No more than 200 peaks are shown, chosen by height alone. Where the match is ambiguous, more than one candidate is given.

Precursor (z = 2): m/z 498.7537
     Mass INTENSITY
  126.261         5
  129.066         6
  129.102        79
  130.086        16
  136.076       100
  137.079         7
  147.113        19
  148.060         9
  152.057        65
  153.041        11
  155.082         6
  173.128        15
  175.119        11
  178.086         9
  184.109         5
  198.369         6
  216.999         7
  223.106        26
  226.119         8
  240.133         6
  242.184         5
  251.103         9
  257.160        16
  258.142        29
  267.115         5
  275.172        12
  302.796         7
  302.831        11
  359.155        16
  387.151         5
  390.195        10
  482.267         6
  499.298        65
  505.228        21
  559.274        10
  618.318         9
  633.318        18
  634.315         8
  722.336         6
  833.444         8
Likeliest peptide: YSIKDDQK (confident)
Calculated mass: 995.4924 Da | Intensity explained: 57% | Backbone bonds with an ion: 7 of 7 | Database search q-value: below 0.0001 | Source protein: Glutamate-pyruvate aminotransferase AlaA (PMI1765, B4EZD3) | Position in protein: 343-350 | Protein's organism: Proteus mirabilis | Precursor neutral mass: 995.493 Da | Residues whose order the peaks leave open: none
Annotation: 129.102 (y1-H2O); 130.086 (y1-NH3); 136.076 (immonium Y); 137.079 (immonium Y iso1); 147.113 (y1); 223.106 (a2); 251.103 (b2); 257.160 (y2-H2O); 258.142 (y2-NH3); 275.172 (y2); 359.155 (internal KDD); 390.195 (y3); 505.228 (y4); 633.318 (y5); 722.336 (b6); 833.444 (y7)

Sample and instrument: The study covers Candida albicans and Proteus mirabilis HI4320. Sample details: strain: HI4320; medium: KBM cell culture medium; treatment: none (unconditioned medium); time: 5 h. Proteins were digested with trypsin. Run on Q Exactive HF.